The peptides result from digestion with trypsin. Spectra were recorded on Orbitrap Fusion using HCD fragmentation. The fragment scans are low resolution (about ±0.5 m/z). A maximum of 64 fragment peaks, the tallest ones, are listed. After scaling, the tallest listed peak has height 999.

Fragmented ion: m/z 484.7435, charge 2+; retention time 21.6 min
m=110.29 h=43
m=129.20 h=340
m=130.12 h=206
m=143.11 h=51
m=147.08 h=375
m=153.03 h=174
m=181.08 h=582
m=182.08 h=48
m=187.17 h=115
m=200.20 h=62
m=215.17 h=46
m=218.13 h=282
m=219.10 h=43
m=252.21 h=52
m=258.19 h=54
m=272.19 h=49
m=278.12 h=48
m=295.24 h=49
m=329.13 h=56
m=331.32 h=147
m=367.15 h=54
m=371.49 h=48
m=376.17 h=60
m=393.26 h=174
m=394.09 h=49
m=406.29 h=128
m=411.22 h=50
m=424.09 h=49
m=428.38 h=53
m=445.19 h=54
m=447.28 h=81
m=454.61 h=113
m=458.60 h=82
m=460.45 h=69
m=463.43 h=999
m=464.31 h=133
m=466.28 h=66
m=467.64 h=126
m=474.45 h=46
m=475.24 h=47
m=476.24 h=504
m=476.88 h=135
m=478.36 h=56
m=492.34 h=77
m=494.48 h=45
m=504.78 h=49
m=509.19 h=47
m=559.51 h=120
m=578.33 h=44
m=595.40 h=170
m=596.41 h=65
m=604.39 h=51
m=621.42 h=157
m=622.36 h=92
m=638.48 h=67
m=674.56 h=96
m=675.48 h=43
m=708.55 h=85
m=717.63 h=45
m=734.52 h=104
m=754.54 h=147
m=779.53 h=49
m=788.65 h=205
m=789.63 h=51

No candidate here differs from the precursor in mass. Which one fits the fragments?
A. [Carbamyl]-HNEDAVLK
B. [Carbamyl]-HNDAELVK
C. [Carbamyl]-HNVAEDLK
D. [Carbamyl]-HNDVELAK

D - [Carbamyl]-HNDVELAK.

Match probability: 0.90
Fragment assignments:
147.08,y1
218.13,y2
331.32,y3
460.45,y4
559.51,y5
674.56,y6
788.65,y7
181.08,b1
295.24,b2
509.19,b4
638.48,b5
129.20,y1-H2O
200.20,y2-H2O
278.12,b2-NH3
393.26,b3-NH3
492.34,b4-NH3
621.42,b5-NH3
734.52,b6-NH3
153.03,a1
476.24,prec-H2O^2
110.29,imm. H
394.09,b3-NH3 13C
675.48,y6 13C
789.63,y7 13C